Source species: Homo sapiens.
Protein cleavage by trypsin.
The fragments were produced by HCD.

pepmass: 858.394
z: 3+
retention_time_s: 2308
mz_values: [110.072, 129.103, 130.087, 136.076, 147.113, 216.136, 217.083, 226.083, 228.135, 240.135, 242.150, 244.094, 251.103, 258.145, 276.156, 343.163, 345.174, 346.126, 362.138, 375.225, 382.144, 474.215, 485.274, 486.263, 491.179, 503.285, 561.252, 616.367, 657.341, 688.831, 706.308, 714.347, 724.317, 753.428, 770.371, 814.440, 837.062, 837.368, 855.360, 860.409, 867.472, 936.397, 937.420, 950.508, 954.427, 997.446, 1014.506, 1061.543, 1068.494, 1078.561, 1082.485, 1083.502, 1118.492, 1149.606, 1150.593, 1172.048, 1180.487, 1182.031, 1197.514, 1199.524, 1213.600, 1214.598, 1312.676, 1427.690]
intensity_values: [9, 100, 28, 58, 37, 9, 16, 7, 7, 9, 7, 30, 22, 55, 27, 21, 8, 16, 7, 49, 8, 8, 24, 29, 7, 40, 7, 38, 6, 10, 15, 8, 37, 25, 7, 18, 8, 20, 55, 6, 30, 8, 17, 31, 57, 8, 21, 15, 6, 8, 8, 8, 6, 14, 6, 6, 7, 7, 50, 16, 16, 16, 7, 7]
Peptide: KSEESYMVQDYAQM[Oxidation]NHIQVEK [99%]
Monoisotopic mass: 2572.1574 Da | Matched intensity: 84% | Bonds covered: 18 of 20 | Organism: Homo sapiens | Residues the ladder does not order: K1-S2, A12-Q13
What each peak is:
| m/z | ion |
|---|---|
| 110.07 | imm H |
| 129.10 | y1-18 |
| 130.09 | y1-17 |
| 136.08 | imm Y |
| 147.11 | y1 |
| 216.14 | b2 |
| 217.08 | int. SE |
| 228.14 | int. VQ |
| 242.15 | int. IQ |
| 244.09 | int. QD |
| 251.10 | int. SY |
| 258.15 | y2-18 |
| 276.16 | y2 |
| 343.16 | int. VQD |
| 345.17 | b3 |
| 346.13 | int. SEE |
| 375.23 | y3 |
| 382.14 | int. SYM |
| 474.22 | b4 |
| 485.27 | y4-18 |
| 486.26 | y4-17 |
| 503.29 | y4 |
| 561.25 | b5 |
| 616.37 | y5 |
| 688.83 | y11^2 |
| 706.31 | b6-18 |
| 724.32 | b6 |
| 753.43 | y6 |
| 837.06 | prec-64^3 |
| 855.36 | b7 |
| 867.47 | y7 |
| 950.51 | y8-64 |
| 954.43 | b8 |
| 1014.51 | y8 |
| 1078.56 | y9-64 |
| 1082.49 | b9 |
| 1149.61 | y10-64 |
| 1180.49 | b10-17 |
| 1197.51 | b10 |
| 1213.60 | y10 |
| 1214.60 | y10 13C |
| 1312.68 | y11-64 |
| 1427.69 | y12-64 |